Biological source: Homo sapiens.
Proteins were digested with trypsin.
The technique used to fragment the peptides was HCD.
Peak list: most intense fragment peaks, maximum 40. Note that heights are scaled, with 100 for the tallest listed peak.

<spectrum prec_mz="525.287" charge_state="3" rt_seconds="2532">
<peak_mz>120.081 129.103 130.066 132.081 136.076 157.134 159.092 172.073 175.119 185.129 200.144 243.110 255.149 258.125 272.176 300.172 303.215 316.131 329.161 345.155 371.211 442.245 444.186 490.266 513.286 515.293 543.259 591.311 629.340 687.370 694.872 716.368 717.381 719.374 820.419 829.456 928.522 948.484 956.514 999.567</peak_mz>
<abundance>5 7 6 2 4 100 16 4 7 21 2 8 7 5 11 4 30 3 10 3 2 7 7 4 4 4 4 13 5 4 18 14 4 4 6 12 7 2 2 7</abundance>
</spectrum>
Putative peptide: AIGNAFAVLSNPDKR isolated at M+1
P(correct): 0.90
PTMs: none | Share of listed intensity explained: 63% | Backbone bonds with an ion: 9 of 14 | Order taken from the database: A1-I2, G3-F6, P12-D13
Labelled peaks: 175.119 = y1 +R; 303.215 = y2 +K; 515.293 = y4 +PD; 629.340 = y5 +N; 716.368 = y6 +S; 829.456 = y7 +L; 928.522 = y8 +V; 999.567 = y9 +A; 694.872 = y13++; 185.129 = b2 +AI; 157.134 = a2; 172.073 = GN internal; 243.110 = GNA internal; 120.081 = immonium F